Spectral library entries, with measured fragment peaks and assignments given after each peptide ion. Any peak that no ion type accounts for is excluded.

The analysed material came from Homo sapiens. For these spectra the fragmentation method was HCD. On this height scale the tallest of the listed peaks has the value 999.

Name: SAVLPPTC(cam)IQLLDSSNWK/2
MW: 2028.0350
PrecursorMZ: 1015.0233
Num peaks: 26
147.113 18 y1
159.077 122 b2
159.092 66 imm(W)
183.149 17 internal LP-CO
211.145 17 internal LP
258.145 581 b3
333.191 72 y2
343.232 34 a4
371.229 56 b4
569.274 40 internal PPTC(cam)I
621.294 80 y5
697.334 39 internal PPTC(cam)IQ
736.328 20 y6
781.390 40 y13^2
781.895 54 y13^2 iso1
820.906 38 y14-H2O^2
821.403 51 y14-NH3^2
829.913 999 y14^2
849.405 33 y7
886.457 19 y15^2
962.493 51 y8
1090.550 20 y9
1203.637 38 y10
1561.761 158 y13
1640.802 36 y14-H2O
1658.825 548 y14
Confidence in the match: confident, 99%

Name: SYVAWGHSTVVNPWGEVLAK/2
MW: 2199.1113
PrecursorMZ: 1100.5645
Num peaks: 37
218.150 322 y2
223.108 176 a2
251.102 409 b2
284.140 155 internal PW
331.234 365 y3
350.170 588 b3
421.207 369 b4
430.303 316 y4
470.204 356 internal PWGE
616.367 331 y6
664.307 160 b6
699.847 140 b13^2
768.910 181 y14^2
773.374 186 a7
797.427 148 y15^2
801.364 319 b7
885.917 151 b16^2
888.393 242 b8
890.456 203 y16^2
899.497 745 y8
925.980 240 y17^2
971.439 150 b9-H2O
989.435 170 b9
1013.544 468 y9
1070.506 266 b10-H2O
1088.515 316 b10
1091.551 164 precursor-H2O^2
1112.611 351 y10
1187.584 555 b11
1211.683 163 y11
1301.626 999 b12
1312.727 268 y12
1399.754 479 y13
1536.821 191 y14
1593.836 457 y15
1770.843 146 b16
1771.839 179 b16 iso1
Confidence in the match: confident, 99%

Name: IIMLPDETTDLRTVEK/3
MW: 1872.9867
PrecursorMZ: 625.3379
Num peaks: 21
129.102 41 y1-H2O
130.087 42 y1-NH3
147.113 87 y1
199.181 510 a2
213.087 68 internal PD
217.137 179 internal IM-CO
227.175 340 b2
245.132 75 internal IM
258.144 39 y2-H2O
342.129 54 internal PDE
358.216 90 b3
596.314 95 y10^2
653.828 49 y11^2
693.346 63 y12-H2O^2
702.354 999 y12^2
745.458 83 y6
758.896 178 y13^2
824.416 240 y14^2
961.522 35 y8
1062.581 63 y9
1403.701 83 y12
Confidence in the match: confident, 99%

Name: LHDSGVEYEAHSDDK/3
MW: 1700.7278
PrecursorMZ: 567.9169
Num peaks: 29
102.055 430 imm(E)
110.071 999 imm(H)
129.102 637 y1-H2O
130.086 304 y1-NH3
136.076 782 imm(Y)
147.113 564 y1
223.155 330 a2
242.077 178 internal DSG-H2O
244.129 125 y2-H2O
251.150 884 b2
253.093 259 internal HD
260.088 154 internal DSG
262.140 782 y2
301.132 123 y5^2
336.651 151 y6^2
366.177 235 b3
464.198 325 y4
510.231 157 b5
530.220 408 y14^3
601.258 400 y5
609.297 277 b6
672.292 430 y6
720.799 124 b13^2
726.294 196 y13^2
738.341 284 b7
801.335 259 y7
964.402 310 y8
1075.431 158 y9-H2O
1093.439 260 y9
Confidence in the match: confident, 99%